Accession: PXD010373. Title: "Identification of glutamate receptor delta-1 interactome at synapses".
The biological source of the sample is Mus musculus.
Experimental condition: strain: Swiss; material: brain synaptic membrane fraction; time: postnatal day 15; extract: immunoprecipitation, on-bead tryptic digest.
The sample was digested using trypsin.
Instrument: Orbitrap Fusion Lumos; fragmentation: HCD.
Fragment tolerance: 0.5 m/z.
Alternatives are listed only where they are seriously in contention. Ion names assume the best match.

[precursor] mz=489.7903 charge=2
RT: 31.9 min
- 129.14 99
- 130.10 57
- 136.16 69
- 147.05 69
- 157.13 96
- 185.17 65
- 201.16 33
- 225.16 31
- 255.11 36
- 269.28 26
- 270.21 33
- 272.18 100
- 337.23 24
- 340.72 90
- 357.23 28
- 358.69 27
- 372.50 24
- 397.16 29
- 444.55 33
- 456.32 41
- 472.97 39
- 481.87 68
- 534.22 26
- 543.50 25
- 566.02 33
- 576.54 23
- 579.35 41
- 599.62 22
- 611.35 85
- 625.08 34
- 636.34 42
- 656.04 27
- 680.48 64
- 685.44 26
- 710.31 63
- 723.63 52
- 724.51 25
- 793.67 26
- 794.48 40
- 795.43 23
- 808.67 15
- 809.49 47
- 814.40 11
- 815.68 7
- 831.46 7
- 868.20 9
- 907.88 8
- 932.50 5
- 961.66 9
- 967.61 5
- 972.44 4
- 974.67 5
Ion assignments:
ion	m/z
y5	579.35
y6	636.34
y8	794.48
b2	185.17
y2-H2O	270.21
a2 or y1-H2O	157.13
y8 iso1	795.43
Top candidate: ALASGPPPLR
Confidence in the match: 0.98
Elemental formula: C44H75N13O12
Precursor mass error: +0.2 ppm
Bond coverage: 3 of 9
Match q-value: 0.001
Species: Mus musculus
Neutral mass: 977.566 Da